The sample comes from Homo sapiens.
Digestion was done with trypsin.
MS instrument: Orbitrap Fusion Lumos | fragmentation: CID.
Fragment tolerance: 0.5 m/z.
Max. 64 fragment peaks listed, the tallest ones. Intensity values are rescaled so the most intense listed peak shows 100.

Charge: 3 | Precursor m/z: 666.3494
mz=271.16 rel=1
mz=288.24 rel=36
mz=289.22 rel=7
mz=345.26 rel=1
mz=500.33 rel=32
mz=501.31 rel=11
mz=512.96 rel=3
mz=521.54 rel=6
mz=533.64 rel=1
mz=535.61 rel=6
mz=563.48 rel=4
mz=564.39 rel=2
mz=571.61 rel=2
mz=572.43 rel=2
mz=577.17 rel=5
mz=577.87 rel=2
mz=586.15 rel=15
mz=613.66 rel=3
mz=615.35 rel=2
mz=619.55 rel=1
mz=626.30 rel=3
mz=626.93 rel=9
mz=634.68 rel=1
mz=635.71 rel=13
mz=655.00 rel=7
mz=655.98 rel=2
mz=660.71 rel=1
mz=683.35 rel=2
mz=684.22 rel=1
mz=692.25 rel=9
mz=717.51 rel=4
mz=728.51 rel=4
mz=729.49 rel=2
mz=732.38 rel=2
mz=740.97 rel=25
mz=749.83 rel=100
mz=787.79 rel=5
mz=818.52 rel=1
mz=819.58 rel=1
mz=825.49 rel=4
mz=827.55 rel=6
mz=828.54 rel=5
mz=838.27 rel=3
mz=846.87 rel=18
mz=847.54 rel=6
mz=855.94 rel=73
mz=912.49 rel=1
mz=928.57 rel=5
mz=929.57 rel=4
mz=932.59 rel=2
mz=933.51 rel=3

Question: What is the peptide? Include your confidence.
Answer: (tmt)-DLLSC(cam)NHTVLDPDLR (prob. 99%)

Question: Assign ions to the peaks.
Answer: y2 = 288.24, y4 = 500.33, y4 iso1 = 501.31, b7(2+) = 535.61, b8(2+) = 586.15, y5 = 615.35, b9(2+) = 635.71, b10(2+) = 692.25, y6 = 728.51, y6 iso1 = 729.49, b11(2+) = 749.83, y7 = 827.55, b13-H2O(2+) or b13-NH3(2+) = 846.87, y8 = 928.57, b6 = 932.59